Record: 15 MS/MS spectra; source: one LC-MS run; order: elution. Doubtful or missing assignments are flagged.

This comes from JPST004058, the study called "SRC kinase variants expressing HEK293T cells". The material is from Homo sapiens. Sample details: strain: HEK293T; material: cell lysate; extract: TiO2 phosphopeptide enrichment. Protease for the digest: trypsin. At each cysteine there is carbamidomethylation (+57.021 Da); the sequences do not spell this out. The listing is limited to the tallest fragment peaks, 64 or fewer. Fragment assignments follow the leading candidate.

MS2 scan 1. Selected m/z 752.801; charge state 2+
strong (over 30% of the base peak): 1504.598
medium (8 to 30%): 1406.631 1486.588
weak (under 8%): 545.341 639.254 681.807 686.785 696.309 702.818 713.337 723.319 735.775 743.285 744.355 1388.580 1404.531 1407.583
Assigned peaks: [(639.254, "b5"), (686.785, "y9-NH3²⁺"), (1504.598, "p")]
Assignment: DRHDDY(ph)YRER, probability 0.40; alternatively DRHDDYY(ph)RER, probability 0.20; alternatively something else, probability 0.40
Positional isomers that this scan does not fully resolve.

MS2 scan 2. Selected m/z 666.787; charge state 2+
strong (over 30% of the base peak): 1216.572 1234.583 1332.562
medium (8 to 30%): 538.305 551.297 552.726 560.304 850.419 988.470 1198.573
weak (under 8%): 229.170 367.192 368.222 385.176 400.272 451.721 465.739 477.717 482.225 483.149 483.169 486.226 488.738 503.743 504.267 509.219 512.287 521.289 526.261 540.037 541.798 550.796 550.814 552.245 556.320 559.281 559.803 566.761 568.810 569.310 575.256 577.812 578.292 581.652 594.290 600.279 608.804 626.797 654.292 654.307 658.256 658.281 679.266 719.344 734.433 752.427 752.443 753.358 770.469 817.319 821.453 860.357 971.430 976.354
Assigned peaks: [(400.272, "y3"), (654.292, "y5"), (753.358, "y6"), (850.419, "y7"), (509.219, "y8²⁺"), (552.726, "y9²⁺"), (483.149, "b4"), (679.266, "b6"), (556.320, "y5-H3PO4"), (752.443, "y7-H3PO4"), (503.743, "y9-H3PO4²⁺"), (385.176, "b4-H3PO4"), (482.225, "b5-H3PO4"), (658.281, "p-NH3²⁺"), (1332.562, "p")]
Assignment: LDSS(ph)PVSS(ph)PRK, probability 0.75; alternatively LDS(ph)SPVSS(ph)PRK, probability 0.10; alternatively LDSS(ph)PVS(ph)SPRK, probability 0.10
Positional isomers that this scan does not fully resolve.

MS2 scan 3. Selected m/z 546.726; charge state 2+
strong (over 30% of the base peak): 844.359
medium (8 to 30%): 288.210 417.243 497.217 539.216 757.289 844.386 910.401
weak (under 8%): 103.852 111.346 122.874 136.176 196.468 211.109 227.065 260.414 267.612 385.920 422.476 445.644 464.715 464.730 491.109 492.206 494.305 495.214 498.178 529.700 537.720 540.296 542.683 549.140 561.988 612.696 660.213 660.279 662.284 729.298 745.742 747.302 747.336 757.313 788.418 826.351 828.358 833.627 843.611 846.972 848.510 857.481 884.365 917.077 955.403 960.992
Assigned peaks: [(417.243, "y3"), (660.279, "y4"), (747.302, "y5"), (844.359, "y6"), (729.298, "y5-H2O"), (826.351, "y6-H2O"), (537.720, "p-H2O²⁺")]
Assignment: M(ox)TPSY(ph)EIR, probability 0.99

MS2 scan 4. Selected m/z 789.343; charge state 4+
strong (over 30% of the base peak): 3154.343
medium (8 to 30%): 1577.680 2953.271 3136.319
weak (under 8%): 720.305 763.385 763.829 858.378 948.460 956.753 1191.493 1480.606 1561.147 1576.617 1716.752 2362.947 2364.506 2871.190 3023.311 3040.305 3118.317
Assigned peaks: [(763.385, "y6"), (948.460, "y8"), (1191.493, "y9"), (858.378, "y14²⁺"), (2953.271, "y26"), (3040.305, "y27"), (720.305, "b14²⁺"), (2871.190, "b26"), (3023.311, "y27-NH3"), (1577.680, "p²⁺"), (3154.343, "p")]
Assignment: NSSY(ph)VHGGVDASGKPQEAVY(ph)GQNDIHHK, probability 0.60; alternatively NS(ph)SYVHGGVDASGKPQEAVY(ph)GQNDIHHK, probability 0.10; alternatively NSS(ph)YVHGGVDASGKPQEAVY(ph)GQNDIHHK, probability 0.10; alternatively NSSYVHGGVDAS(ph)GKPQEAVY(ph)GQNDIHHK, probability 0.10
Positional isomers that this scan does not fully resolve.

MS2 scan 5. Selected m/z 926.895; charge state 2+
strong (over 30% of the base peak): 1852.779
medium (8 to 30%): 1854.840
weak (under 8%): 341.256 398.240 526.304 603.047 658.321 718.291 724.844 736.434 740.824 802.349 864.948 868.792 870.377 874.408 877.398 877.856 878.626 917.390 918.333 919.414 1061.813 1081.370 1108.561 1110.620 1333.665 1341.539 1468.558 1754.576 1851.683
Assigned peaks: [(398.240, "y4"), (526.304, "y5"), (736.434, "y7"), (1333.665, "y11"), (724.844, "y12²⁺"), (658.321, "y11-H2O²⁺"), (1852.779, "p")]
Assignment: DCEDPEY(ph)KPLQGPPK, probability 0.90

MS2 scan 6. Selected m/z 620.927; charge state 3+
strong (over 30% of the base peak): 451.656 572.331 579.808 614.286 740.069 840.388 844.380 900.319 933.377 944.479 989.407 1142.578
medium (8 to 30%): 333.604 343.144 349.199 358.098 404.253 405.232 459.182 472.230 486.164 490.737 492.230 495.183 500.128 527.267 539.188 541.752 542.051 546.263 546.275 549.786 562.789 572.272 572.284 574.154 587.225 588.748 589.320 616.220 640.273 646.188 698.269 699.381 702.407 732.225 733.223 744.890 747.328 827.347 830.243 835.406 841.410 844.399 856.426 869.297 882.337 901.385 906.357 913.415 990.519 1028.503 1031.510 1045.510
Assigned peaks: [(747.328, "y7"), (844.380, "y8"), (472.230, "y9²⁺"), (574.154, "b4"), (732.225, "b6"), (614.286, "y6-H2O"), (827.347, "y8-NH3"), (900.319, "b8-H2O")]
Assignment: TDY(ph)NASVSVPDSSGPER, probability 0.85; alternatively something else, probability 0.15

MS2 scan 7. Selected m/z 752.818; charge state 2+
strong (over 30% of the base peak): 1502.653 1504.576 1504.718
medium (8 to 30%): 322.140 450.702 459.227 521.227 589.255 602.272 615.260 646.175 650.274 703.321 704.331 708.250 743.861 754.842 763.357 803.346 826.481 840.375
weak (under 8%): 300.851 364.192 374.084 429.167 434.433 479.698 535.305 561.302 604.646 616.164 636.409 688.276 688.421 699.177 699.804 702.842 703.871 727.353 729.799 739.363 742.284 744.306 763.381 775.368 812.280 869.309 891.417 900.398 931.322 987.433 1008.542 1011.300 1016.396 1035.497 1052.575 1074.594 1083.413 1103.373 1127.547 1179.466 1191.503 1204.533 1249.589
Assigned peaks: [(521.227, "y5"), (650.274, "y6"), (763.357, "y7"), (891.417, "y8"), (742.284, "b5"), (744.306, "p-NH3²⁺")]
Assignment: Y(ph)ELQQLEGSSDR, probability 0.90

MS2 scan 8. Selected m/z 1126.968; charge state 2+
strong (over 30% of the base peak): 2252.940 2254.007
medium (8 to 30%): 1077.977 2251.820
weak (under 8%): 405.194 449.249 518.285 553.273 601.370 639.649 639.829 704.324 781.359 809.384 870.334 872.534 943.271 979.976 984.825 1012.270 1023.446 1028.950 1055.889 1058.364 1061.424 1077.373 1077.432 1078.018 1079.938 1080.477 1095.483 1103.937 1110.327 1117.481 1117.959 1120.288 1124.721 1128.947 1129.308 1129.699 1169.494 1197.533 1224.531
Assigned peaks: [(405.194, "y3"), (518.285, "y4"), (553.273, "b6"), (1095.483, "b10"), (1224.531, "b11"), (1077.977, "p-H3PO4²⁺"), (1117.959, "p-H2O²⁺"), (2252.940, "p")]
Assignment: AVTSGHY(ph)VLSES(ph)QSELEEK, probability 0.55; alternatively AVTSGHY(ph)VLSESQS(ph)ELEEK, probability 0.30; alternatively something else, probability 0.15
Positional isomers that this scan does not fully resolve.

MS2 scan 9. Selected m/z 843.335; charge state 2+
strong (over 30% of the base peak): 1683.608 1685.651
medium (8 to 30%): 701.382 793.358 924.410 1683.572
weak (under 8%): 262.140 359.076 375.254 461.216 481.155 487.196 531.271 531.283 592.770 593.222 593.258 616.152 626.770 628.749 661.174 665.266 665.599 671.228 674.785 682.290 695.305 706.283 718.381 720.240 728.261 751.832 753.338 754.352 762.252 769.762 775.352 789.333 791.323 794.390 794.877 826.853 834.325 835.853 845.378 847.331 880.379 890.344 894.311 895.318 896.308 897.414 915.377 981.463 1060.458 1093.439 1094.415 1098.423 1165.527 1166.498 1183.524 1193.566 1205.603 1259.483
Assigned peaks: [(262.140, "y2"), (762.252, "y5"), (665.266, "y10²⁺"), (593.258, "b4"), (793.358, "b6"), (924.410, "b7"), (775.352, "b6-H2O"), (834.325, "p-H2O²⁺"), (1685.651, "p")]
Assignment: IY(ph)HVTVMPCY(ph)DK, probability 0.90

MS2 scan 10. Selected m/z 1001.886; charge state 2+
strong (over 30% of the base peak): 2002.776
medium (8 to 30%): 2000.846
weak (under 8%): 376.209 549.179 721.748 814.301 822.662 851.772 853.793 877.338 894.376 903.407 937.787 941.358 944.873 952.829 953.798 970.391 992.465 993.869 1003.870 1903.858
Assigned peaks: [(2002.776, "p")]
Assignment: FPTDY(ph)ASTSEDEFGSNR, probability 0.20; alternatively FPTDYASTSEDEFGS(ph)NR, probability 0.15; alternatively FPTDYASTS(ph)EDEFGSNR, probability 0.10; alternatively FPTDYAS(ph)TSEDEFGSNR, probability 0.10; alternatively something else, probability 0.45
Positional isomers that this scan does not fully resolve.

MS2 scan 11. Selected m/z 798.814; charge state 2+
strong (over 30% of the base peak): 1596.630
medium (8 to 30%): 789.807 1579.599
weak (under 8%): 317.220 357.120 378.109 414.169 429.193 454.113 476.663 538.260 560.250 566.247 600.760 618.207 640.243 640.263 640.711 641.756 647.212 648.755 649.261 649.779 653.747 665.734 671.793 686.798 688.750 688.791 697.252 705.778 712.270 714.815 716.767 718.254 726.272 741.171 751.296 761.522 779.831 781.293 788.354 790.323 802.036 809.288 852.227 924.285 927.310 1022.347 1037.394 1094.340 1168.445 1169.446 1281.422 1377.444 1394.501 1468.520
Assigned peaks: [(317.220, "y3"), (560.250, "y4"), (788.354, "y6"), (1168.445, "y8"), (648.755, "y9²⁺"), (705.778, "y10²⁺"), (429.193, "b3"), (566.247, "b4"), (809.288, "b5"), (1037.394, "b7"), (640.711, "b8²⁺"), (697.252, "b9²⁺"), (640.243, "y9-NH3²⁺"), (688.750, "b9-NH3²⁺"), (716.767, "b10-H2O²⁺"), (789.807, "p-H2O²⁺"), (1596.630, "p"), (1169.446, "y8 isotope")]
Assignment: WNQHY(ph)DLY(ph)IGK, probability 0.99

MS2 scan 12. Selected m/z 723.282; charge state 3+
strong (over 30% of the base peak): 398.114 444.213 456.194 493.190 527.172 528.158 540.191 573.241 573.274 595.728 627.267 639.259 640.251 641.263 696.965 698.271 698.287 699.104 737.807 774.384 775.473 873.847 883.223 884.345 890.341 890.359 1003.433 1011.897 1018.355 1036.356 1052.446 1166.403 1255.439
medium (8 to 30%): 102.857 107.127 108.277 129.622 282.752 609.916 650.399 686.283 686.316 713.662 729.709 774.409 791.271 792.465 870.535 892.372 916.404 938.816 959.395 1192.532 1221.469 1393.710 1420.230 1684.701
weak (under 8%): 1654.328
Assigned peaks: [(573.241, "y4"), (890.341, "y7"), (1003.433, "y8"), (540.191, "b5"), (639.259, "b6"), (1036.356, "b9"), (1018.355, "b9-H2O")]
Assignment: (ac)-MDHGGVGPY(ph)ELGMEHCEK, probability 0.90

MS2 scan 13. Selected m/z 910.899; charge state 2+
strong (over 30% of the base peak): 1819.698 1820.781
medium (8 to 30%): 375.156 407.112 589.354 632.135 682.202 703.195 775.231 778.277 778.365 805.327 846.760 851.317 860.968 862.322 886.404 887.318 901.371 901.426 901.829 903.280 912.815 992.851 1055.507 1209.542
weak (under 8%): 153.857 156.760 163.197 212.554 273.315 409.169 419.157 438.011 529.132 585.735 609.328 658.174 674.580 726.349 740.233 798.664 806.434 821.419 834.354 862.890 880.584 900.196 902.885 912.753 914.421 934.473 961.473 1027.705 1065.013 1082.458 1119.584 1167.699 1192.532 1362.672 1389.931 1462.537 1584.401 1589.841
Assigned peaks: [(589.354, "y5"), (934.473, "y8"), (1362.672, "y12"), (703.195, "b5"), (887.318, "b7"), (1820.781, "p")]
Assignment: NY(ph)TDEAIETDDLTIK, probability 0.90

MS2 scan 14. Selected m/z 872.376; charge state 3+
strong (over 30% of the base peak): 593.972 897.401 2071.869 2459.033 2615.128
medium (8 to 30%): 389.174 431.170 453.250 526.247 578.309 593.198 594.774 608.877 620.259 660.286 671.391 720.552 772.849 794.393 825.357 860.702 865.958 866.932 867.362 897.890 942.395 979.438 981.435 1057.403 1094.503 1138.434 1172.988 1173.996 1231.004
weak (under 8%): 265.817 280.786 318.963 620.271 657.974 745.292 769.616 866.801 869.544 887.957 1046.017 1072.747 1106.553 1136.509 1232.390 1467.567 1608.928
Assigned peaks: [(620.259, "y6"), (1106.553, "y10"), (897.401, "y16²⁺"), (2071.869, "y18"), (1172.988, "y20²⁺"), (2459.033, "y21"), (431.170, "b4"), (526.247, "b5-H2O"), (2615.128, "p")]
Assignment: GVNCIDYY(ph)SGGDKPYLISGADDR, probability 0.75; alternatively GVNCIDYYSGGDKPY(ph)LISGADDR, probability 0.05; alternatively something else, probability 0.20
Positional isomers that this scan does not fully resolve.

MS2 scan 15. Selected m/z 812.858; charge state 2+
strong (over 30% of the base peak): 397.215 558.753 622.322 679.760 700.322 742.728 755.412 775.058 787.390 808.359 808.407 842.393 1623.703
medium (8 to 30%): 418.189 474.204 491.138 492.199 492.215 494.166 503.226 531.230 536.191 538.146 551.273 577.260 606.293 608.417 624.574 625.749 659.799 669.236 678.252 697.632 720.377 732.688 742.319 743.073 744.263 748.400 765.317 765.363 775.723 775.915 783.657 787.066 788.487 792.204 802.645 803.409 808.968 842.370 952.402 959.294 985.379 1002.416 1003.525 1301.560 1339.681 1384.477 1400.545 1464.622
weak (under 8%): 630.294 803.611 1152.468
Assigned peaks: [(531.230, "y3"), (630.294, "y4"), (842.370, "y6"), (1002.416, "y7"), (1301.560, "y10"), (985.379, "y7-NH3"), (492.215, "b5-H2O"), (765.317, "b7-H2O")]
Assignment: EPPGELCPDVLY(ph)R, probability 0.90